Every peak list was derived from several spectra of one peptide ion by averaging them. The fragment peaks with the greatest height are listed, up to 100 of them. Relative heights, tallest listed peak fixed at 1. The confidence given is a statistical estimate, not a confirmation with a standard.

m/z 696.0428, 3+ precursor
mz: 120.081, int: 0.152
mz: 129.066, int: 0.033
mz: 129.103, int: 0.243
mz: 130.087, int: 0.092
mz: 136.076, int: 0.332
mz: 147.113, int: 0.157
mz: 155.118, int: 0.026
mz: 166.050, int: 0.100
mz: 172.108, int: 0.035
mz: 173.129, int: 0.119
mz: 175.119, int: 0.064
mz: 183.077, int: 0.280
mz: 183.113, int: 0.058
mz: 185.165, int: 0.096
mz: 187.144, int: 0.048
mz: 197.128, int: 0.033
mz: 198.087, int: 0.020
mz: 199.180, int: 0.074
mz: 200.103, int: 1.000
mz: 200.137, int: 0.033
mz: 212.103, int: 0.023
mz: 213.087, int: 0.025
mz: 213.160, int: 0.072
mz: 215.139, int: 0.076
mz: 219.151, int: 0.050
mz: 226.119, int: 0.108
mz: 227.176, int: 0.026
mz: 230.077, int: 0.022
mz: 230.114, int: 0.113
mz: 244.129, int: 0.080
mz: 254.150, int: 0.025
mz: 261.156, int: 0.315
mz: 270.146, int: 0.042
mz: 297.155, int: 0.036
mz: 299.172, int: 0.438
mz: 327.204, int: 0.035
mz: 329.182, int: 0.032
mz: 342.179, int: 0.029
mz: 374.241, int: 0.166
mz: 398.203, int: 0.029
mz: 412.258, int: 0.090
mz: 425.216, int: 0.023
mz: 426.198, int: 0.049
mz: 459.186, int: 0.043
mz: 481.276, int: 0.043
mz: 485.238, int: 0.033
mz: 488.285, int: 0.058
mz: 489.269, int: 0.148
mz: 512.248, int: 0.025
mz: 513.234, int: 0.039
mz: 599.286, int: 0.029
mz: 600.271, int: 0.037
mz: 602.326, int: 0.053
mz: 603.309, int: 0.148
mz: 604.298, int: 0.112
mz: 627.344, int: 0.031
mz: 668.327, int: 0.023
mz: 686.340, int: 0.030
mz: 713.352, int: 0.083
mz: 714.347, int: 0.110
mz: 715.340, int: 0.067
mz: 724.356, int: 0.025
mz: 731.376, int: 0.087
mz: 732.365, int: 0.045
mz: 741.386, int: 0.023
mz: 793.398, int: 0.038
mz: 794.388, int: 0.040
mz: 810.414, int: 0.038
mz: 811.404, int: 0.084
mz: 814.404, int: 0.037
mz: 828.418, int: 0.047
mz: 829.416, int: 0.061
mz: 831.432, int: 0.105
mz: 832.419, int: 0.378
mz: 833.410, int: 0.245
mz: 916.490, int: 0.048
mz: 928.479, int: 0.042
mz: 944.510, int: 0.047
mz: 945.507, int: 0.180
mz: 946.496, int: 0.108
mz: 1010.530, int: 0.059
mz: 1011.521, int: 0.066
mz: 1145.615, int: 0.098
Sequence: AQVINTNSLSLITQNN(deam)INK
Chance of being right: 55%
Other contenders: AQVINTNSLSLITQN(deam)NINK, probability 40%
The doubt is over which residue is modified.
Source protein: Flagellin (fliC, P04949)
Protein's organism: Escherichia coli
Ions assigned for the leading candidate:
y1-H2O: 129.103
y1-NH3: 130.087
y1: 147.113
a2: 172.108
b2-NH3: 183.077
internal-VI-CO: 185.165
internal-IT-CO: 187.144
internal-IT-H2O: 197.128
internal-LI-CO: 199.180
b2: 200.103
internal-TQ-H2O: 212.103
internal-VI: 213.160
internal-IT: 215.139
internal-LI: 227.176
internal-NN(deam): 230.077
internal-TQ: 230.114
y2-NH3: 244.129
y2: 261.156
b3: 299.172
internal-VIN: 327.204
internal-INT: 329.182
y3: 374.241
b4: 412.258
internal-TQNN(deam): 459.186
y4: 489.269
y5: 603.309
b6: 627.344
y6-NH3: 714.347
y6-NH3 isotope: 715.340
b7-NH3: 724.356
y6: 731.376
b7: 741.386
b8-H2O: 810.414
b8-NH3: 811.404
y7-H2O: 814.404
b8: 828.418
y15-NH3++: 829.416
y7: 832.419
y7 isotope: 833.410
y8-NH3: 928.479
y8: 945.507
y8 isotope: 946.496
b10-H2O: 1010.530
b10-NH3: 1011.521
y10: 1145.615

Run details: Biological source: Escherichia coli. Ions fragmented via HCD.